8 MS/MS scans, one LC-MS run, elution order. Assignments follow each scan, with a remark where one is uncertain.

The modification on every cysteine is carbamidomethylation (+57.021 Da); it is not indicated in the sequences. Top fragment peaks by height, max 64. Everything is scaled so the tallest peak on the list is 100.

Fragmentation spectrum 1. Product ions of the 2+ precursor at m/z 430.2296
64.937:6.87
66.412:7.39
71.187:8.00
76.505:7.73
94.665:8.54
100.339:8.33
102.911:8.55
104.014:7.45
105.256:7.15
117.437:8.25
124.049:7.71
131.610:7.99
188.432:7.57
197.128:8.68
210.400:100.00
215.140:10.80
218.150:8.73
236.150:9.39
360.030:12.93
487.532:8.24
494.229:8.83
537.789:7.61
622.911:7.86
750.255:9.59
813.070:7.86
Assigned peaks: nothing assigned
Peptide: no peptide assigned

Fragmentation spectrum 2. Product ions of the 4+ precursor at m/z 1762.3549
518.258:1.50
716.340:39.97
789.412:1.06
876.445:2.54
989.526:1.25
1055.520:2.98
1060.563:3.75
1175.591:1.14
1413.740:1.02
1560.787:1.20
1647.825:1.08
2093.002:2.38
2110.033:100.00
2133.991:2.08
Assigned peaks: nothing assigned
Peptide: no confident match

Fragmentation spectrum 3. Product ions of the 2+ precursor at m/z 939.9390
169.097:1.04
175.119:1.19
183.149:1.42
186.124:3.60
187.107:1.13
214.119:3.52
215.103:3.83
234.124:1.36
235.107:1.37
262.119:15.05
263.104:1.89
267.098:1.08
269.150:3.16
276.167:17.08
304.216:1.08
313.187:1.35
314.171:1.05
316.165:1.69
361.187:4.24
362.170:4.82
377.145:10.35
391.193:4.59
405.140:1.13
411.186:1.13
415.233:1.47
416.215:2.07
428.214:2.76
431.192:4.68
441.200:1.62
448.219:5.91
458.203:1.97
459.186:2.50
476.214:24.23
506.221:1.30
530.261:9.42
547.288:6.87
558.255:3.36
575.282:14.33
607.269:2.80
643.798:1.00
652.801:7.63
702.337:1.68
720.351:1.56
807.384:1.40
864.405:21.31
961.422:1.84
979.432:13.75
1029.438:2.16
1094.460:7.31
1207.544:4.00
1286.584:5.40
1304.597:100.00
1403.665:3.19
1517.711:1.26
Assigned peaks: nothing assigned
Peptide: no confident match

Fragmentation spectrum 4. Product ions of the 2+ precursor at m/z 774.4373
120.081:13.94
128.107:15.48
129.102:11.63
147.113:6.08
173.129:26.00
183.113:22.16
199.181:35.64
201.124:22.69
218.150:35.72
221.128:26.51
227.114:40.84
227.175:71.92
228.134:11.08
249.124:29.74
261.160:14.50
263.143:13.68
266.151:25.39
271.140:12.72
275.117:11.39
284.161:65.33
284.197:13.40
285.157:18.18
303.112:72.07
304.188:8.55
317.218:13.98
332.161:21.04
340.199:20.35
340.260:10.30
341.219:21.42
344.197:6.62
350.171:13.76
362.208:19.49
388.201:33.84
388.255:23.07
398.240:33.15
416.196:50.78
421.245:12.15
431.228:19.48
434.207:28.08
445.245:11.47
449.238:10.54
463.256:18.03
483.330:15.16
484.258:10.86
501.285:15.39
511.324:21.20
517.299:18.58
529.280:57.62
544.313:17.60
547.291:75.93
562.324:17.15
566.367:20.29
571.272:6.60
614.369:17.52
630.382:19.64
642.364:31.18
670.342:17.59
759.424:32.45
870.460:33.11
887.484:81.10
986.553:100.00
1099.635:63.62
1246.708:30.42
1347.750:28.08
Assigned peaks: nothing assigned
Peptide: none found

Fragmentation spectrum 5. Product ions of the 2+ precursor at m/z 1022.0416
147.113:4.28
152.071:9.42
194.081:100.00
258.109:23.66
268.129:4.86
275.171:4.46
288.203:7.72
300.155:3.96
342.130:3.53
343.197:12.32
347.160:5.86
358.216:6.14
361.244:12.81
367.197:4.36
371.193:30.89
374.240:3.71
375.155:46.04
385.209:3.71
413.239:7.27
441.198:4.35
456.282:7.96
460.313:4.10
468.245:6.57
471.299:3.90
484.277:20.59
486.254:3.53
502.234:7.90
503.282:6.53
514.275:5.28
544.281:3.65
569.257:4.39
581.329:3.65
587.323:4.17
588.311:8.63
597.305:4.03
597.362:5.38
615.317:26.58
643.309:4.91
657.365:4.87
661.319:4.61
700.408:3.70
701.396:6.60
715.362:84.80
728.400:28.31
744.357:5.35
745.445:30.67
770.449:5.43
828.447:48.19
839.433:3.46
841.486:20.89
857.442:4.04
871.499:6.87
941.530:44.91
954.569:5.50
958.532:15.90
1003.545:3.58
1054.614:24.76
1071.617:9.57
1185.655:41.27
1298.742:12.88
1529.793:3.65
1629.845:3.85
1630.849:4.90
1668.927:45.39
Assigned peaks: nothing assigned
Peptide: none found

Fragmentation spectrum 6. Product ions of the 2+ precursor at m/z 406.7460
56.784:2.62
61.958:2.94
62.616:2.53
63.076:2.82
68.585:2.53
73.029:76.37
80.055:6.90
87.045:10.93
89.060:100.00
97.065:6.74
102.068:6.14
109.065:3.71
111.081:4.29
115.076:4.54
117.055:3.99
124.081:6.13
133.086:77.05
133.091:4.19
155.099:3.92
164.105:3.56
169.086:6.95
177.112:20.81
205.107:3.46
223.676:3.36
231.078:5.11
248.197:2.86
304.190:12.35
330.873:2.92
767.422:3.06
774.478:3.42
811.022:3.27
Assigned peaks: nothing assigned
Peptide: no reliable match

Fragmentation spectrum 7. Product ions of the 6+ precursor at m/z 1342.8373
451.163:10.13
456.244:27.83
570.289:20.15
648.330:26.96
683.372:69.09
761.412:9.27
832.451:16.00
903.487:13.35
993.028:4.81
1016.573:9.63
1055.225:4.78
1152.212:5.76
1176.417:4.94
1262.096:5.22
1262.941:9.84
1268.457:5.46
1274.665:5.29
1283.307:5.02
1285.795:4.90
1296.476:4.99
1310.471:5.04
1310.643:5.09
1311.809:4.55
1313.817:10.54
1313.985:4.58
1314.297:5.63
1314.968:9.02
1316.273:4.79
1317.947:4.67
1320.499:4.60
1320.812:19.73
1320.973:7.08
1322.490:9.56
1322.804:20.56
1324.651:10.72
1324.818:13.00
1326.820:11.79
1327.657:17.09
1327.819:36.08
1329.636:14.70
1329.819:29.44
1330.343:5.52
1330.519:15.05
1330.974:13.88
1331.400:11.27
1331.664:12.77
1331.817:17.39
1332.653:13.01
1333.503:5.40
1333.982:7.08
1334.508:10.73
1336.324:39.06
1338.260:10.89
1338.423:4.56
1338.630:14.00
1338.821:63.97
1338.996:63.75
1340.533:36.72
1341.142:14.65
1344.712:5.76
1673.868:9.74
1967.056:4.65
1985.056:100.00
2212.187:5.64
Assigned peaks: nothing assigned
Peptide: not identified

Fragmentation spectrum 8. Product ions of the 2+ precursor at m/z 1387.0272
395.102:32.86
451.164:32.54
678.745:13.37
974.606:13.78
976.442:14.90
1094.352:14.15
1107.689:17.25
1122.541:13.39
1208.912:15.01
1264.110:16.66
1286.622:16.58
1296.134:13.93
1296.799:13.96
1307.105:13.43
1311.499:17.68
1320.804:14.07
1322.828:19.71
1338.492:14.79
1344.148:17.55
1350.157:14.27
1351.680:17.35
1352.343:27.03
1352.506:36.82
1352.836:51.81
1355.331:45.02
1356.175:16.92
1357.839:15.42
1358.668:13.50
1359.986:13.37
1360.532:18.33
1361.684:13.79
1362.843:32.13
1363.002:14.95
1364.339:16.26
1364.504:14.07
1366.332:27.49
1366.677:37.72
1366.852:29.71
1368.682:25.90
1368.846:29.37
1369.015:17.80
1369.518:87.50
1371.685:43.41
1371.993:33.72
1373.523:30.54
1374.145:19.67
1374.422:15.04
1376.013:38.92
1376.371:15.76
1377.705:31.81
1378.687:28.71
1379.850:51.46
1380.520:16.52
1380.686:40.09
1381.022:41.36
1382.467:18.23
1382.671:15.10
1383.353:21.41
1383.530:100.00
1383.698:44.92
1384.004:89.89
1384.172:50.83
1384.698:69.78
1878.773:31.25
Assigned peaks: nothing assigned
Peptide: no reliable match

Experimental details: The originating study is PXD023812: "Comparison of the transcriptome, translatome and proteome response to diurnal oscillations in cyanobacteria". The analysed material came from Synechocystis sp. PCC 6803 substr. GT-I. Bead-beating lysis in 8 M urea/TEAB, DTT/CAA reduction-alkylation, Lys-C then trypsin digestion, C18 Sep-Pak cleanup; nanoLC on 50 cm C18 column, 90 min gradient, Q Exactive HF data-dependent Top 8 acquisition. Experimental condition: strain: PCC 6803 substrain GT-I; material: cells; medium: BG-11; setting: turbidostat photobioreactor, artificial day-night light regime, 7% CO2. Enzyme used for proteolysis: trypsin. These are HCD spectra acquired on Q Exactive HF.